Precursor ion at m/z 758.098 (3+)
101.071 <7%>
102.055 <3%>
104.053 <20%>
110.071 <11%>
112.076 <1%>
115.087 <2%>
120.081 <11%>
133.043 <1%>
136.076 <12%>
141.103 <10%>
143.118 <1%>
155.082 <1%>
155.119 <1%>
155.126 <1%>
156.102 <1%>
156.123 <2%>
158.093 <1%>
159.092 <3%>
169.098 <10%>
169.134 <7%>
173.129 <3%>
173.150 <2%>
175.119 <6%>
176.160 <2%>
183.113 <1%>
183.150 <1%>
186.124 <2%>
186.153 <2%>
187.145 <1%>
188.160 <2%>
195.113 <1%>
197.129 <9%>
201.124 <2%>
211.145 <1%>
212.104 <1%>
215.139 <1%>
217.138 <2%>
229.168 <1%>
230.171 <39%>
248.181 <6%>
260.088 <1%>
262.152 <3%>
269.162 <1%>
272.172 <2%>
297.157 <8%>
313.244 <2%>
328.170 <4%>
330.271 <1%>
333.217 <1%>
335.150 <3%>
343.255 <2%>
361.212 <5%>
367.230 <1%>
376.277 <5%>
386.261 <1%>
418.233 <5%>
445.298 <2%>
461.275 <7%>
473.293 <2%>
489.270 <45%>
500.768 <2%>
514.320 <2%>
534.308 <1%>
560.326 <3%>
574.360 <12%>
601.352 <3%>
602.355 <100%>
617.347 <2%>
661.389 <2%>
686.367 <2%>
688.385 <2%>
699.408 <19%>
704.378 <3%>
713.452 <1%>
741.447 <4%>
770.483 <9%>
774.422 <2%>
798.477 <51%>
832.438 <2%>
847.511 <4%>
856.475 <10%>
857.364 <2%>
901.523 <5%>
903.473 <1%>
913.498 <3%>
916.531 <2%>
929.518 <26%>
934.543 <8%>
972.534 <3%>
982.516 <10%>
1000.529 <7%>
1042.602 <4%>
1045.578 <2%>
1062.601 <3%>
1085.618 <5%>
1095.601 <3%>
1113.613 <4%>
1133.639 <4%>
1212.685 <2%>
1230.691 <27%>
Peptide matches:
1. (tmt)-MGAIPVMIPAQSK(tmt)DGSIV (firm)
Modified residues: a TMT 6/10/11-plex tag on the N-terminus and a TMT 6/10/11-plex tag on K13 | Molecular formula: C95[13C]8H176N22[15N]2O28S2 | Theoretical neutral mass: 2271.2736 Da | Share of listed intensity explained: 75% | Cleavages seen: 12 of 17 | Species: Homo sapiens | Precursor neutral mass: 2271.272 Da
Labelled peaks:
m/z 847.51: y6
m/z 934.54: y7
m/z 1062.60: y8
m/z 1133.64: y9
m/z 1230.69: y10
m/z 361.21: b1
m/z 418.23: b2
m/z 489.27: b3
m/z 602.36: b4
m/z 699.41: b5
m/z 798.48: b6
m/z 929.52: b7
m/z 1042.60: b8
m/z 916.53: y7-H2O
m/z 1045.58: y8-NH3
m/z 1212.69: y10-H2O
m/z 333.22: a1
m/z 461.28: a3
m/z 574.36: a4
m/z 770.48: a6
m/z 901.52: a7
m/z 141.10: internal PA-CO
m/z 169.10: internal PA
m/z 169.13: internal PV-CO
m/z 173.13: internal SI-CO
m/z 183.11: internal SI-H2O
m/z 183.15: internal IP-CO
m/z 197.13: internal PV
m/z 201.12: internal SI
m/z 211.15: internal IP
m/z 260.09: internal DGS
m/z 297.16: internal PAQ
m/z 328.17: internal PVM
m/z 445.30: internal SK(tmt)
m/z 473.29: internal K(tmt)D
m/z 560.33: internal SK(tmt)D
m/z 617.35: internal SK(tmt)DG
m/z 688.39: internal QSK(tmt)D
m/z 741.45: internal PAQSK(tmt)
m/z 856.48: internal PAQSK(tmt)D
m/z 101.07: immonium Q
m/z 104.05: immonium M
m/z 230.17: intact tag

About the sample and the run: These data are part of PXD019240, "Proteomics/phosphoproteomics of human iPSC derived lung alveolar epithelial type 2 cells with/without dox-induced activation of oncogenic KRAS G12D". The analysed material came from Homo sapiens. Conditions of this sample: strain: iPSC line with NKX2-1 GFP and SFTPC tdTomato reporters; material: iPSC-derived alveolar epithelial type 2 cells; genotype: doxycycline-inducible KRAS G12D in AAVS1; extract: whole proteome; tmt mix: doxycycline vs vehicle. Protein digestion was performed with trypsin. For these measurements the instrument was Q Exactive HF-X. Charge deconvolution was applied to those fragments whose charge was readable.